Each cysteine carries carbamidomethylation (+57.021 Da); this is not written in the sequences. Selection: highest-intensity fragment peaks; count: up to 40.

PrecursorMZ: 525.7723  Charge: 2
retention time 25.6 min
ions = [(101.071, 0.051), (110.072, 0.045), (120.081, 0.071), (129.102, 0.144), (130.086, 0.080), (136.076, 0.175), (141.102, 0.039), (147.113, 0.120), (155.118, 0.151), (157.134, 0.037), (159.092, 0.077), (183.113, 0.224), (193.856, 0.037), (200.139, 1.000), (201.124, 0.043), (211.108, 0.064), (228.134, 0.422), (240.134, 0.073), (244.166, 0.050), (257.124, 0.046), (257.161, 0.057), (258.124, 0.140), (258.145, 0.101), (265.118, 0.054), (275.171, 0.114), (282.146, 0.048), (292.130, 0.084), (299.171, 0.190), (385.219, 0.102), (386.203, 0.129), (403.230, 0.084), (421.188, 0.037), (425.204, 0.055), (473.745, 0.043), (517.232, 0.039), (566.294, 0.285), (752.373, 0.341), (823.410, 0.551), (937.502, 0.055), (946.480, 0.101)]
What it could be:
1) NLAWYQQK (high, 99%)
Molecular formula: C49H71N13O13
Matched intensity: 80%
Cleavages seen: 6 of 7
Ions assigned: immonium Q 101.071, y1-H2O 129.102, y1-NH3 130.086, immonium Y 136.076, y1 147.113, immonium W 159.092, a2 200.139, b2-NH3 211.108, b2 228.134, internal QQ 257.124, y2-H2O 257.161, internal AW 258.124, y2-NH3 258.145, y2 275.171, b3-NH3 282.146, internal YQ 292.130, b3 299.171, y3-H2O 385.219, y3-NH3 386.203, y3 403.230, internal AWY 421.188, y4 566.294, y5 752.373, y6 823.410

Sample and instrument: The material is from Homo sapiens. Sample conditions: material: blood plasma; clinical group: obesity; extract: undepleted plasma digest. Ion dissociation was performed by HCD.